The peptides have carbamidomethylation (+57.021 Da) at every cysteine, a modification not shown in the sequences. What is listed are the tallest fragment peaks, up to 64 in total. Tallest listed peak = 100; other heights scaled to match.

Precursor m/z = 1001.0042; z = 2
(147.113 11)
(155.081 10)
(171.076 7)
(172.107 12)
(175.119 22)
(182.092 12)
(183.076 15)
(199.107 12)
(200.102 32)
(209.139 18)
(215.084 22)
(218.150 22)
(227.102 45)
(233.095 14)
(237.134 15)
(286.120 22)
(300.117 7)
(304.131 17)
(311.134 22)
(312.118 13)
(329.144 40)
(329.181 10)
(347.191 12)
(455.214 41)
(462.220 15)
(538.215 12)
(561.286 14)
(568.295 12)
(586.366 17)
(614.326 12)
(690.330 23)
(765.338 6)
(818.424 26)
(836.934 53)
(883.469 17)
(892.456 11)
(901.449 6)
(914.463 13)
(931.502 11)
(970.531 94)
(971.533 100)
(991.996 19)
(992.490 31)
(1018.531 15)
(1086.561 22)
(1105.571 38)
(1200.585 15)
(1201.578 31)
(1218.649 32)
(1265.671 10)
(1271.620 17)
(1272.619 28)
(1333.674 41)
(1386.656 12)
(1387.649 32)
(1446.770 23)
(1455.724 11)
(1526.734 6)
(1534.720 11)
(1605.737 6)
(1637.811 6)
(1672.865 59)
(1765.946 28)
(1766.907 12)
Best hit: QAEPELDLSSIKEVDEAK (0.99)
Modifications: none | Calculated mass: 1999.9950 Da | Mass error: -0.6 ppm | Bond coverage: 15 of 17 | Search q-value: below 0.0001 | Order not fixed by the main ion series: Q1-A2, P4-E5
Matched peaks:
- y15, 1672.87
- y15^2, 836.93
- EP internal, 227.10
- y12, 1333.67
- PELD internal, 455.21
- b3, 329.14
- y10, 1105.57
- y11, 1218.65
- b2, 200.10
- p-NH3^2, 992.49
- y7, 818.42
- y13, 1446.77
- y6, 690.33
- y2, 218.15
- b3-H2O, 311.13
- p-H2O^2, 992.00
- y9, 1018.53
- b2-NH3, 183.08
- y4, 462.22
- y5, 561.29
- b3-NH3, 312.12
- EP-CO internal, 199.11
- a2, 172.11
- b2-H2O, 182.09
- b5-NH3, 538.22
- y3, 347.19
- PELDL internal, 568.30
- y16-H2O^2, 892.46
- y1, 147.11
- y8, 931.50
- y3-H2O, 329.18
- y16^2, 901.45
- b7-H2O, 765.34

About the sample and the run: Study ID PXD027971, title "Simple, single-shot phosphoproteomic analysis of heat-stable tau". Species in the dataset: Macaca mulatta and Rattus norvegicus. Recorded for this sample: material: dorsolateral prefrontal cortex; time: 19.5 years of age; age group: aged, low tau phosphorylation; extract: heat-stable fraction, total lysate (unenriched). The proteins had been digested by trypsin. Instrument used: Q Exactive.